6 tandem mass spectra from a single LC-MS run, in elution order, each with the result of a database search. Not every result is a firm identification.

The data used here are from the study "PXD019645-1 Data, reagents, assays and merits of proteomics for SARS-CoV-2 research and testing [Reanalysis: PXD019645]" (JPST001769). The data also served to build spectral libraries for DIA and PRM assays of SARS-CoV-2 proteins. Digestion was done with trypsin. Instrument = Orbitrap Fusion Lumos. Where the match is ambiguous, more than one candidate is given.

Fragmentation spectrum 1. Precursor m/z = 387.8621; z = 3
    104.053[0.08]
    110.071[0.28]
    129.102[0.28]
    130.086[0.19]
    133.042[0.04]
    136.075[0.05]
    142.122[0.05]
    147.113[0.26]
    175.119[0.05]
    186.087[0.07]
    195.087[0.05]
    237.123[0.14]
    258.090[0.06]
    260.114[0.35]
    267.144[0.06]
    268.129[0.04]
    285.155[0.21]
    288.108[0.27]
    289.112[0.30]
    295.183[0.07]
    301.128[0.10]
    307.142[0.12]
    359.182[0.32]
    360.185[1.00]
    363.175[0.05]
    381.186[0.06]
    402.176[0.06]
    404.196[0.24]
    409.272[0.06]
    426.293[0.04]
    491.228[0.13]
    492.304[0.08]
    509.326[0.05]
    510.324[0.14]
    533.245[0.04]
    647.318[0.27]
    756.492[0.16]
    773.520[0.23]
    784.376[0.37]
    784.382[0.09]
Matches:
- LTYHGVSPC[Carbamidomethyl]K [high]
Formula: C51H80N14O15S
Precursor error: -0.3 ppm
Share of listed intensity explained: 39%
Fragment matches: 110.071 is immonium H | 129.102 is y1-H2O | 130.086 is y1-NH3 | 133.042 is immonium C(cam) | 136.075 is immonium Y | 147.113 is y1 | 195.087 is int. HG | 258.090 is int. PC[Carbamidomethyl] | 301.128 is int. YH | 307.142 is y2 | 381.186 is int. HGVS | 402.176 is int. TYH | 404.196 is y3 | 491.228 is y4 | 647.318 is y6 | 784.376 is y7

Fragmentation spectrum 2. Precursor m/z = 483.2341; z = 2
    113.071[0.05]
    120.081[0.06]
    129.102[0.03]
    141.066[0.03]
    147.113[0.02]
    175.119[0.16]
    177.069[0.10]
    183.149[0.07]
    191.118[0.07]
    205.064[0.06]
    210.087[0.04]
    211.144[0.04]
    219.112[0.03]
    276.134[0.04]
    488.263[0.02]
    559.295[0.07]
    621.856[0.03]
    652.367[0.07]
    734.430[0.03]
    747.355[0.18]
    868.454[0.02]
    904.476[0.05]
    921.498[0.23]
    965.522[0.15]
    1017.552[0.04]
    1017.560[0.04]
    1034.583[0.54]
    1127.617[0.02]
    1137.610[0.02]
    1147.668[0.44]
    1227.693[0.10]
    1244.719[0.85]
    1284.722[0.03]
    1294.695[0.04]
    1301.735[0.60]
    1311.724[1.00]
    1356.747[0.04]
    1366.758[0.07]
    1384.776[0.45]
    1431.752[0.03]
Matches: no peptide assigned

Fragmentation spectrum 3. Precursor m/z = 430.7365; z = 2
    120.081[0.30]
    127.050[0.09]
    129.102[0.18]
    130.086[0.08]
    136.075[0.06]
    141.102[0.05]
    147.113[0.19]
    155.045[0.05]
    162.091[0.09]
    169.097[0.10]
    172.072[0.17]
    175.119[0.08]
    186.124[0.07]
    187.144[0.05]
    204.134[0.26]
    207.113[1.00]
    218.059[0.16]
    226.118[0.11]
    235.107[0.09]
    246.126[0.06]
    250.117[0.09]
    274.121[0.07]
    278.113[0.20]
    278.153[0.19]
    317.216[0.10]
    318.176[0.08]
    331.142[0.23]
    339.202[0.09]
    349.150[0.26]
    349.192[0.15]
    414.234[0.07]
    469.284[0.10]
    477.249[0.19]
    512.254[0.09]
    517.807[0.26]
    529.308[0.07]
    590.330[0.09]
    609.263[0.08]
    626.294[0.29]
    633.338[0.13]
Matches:
- GNVIC[Carbamidomethyl]LGK [fairly high]
Formula: C36H65N11O11S
Precursor error: -0.1 ppm
Share of listed intensity explained: 23%
Fragment matches: 129.102 is y1-H2O | 130.086 is y1-NH3 | 147.113 is y1 | 155.045 is b2-NH3 | 172.072 is b2 | 186.124 is y2-H2O | 204.134 is y2 | 317.216 is y3 | 477.249 is y4 | 590.330 is y5

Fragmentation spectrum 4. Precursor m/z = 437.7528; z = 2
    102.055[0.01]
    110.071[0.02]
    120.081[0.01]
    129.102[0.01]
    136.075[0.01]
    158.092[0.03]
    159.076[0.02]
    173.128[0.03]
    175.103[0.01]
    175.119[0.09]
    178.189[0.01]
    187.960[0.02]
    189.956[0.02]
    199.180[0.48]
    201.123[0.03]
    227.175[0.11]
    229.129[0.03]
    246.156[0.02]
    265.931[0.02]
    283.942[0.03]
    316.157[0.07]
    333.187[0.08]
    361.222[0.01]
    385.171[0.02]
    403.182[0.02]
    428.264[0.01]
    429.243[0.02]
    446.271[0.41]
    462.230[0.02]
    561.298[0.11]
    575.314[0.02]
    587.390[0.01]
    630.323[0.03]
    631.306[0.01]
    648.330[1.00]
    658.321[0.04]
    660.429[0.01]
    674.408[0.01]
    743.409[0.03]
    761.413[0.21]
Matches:
- LLSDISAR [high]
Formula: C37H67N11O13
Precursor error: -1.1 ppm
Share of listed intensity explained: 90%
Fragment matches: 158.092 is y1-NH3 | 159.076 is int. SA | 173.128 is int. LS-CO | 175.119 is y1 | 199.180 is a2 | 201.123 is int. LS | 227.175 is b2 | 229.129 is y2-NH3 | 246.156 is y2 | 316.157 is y3-NH3 | 333.187 is y3 | 403.182 is int. SDIS | 428.264 is y4-H2O | 429.243 is precursor-NH3²⁺ | 446.271 is y4 | 561.298 is y5 | 630.323 is y6-H2O | 631.306 is y6-NH3 | 648.330 is y6 | 743.409 is y7-H2O | 761.413 is y7

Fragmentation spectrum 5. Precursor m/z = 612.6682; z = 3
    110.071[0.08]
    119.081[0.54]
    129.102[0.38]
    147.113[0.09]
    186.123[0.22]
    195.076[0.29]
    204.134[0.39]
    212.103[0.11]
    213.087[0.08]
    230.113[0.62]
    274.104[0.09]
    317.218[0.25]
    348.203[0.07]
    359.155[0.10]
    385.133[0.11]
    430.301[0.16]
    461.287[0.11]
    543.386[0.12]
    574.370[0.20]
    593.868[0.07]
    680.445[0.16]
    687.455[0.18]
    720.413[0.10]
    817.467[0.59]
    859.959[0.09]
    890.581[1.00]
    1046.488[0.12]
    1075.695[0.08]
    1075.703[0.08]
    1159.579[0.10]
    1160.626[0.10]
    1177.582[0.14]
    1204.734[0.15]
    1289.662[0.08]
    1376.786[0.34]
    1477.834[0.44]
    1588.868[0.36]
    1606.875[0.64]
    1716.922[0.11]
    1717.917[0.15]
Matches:
- TQETGDEGKPLHLLIGK [high]
Formula: C80H134N22O27
Precursor error: +2.1 ppm
Share of listed intensity explained: 74%
Fragment matches: 110.071 is immonium H | 129.102 is y1-H2O | 147.113 is y1 | 186.123 is y2-H2O | 204.134 is y2 | 212.103 is b2-H2O | 213.087 is b2-NH3 | 230.113 is b2 | 274.104 is int. TGD | 317.218 is y3 | 348.203 is int. PLH | 359.155 is b3 | 430.301 is y4 | 461.287 is int. PLHL | 543.386 is y5 | 574.370 is int. PLHLL | 593.868 is y11-H2O²⁺ | 680.445 is y6 | 687.455 is int. PLHLLI | 890.581 is y8 | 1075.695 is y10 | 1204.734 is y11 | 1376.786 is y13 | 1477.834 is y14 | 1588.868 is y15-H2O | 1606.875 is y15 | 1716.922 is y16-H2O | 1717.917 is y16-NH3

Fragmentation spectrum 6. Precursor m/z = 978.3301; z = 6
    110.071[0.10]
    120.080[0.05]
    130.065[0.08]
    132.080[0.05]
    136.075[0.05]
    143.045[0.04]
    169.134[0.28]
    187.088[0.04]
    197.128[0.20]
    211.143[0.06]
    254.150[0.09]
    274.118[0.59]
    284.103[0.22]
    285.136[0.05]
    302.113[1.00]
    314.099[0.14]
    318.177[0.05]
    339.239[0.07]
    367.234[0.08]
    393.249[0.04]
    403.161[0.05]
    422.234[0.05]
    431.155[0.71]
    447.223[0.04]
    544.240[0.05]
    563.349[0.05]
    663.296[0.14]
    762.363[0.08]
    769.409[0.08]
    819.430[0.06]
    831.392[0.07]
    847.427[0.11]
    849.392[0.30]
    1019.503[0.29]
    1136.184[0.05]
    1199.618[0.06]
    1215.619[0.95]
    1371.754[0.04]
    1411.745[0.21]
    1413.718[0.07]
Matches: not identified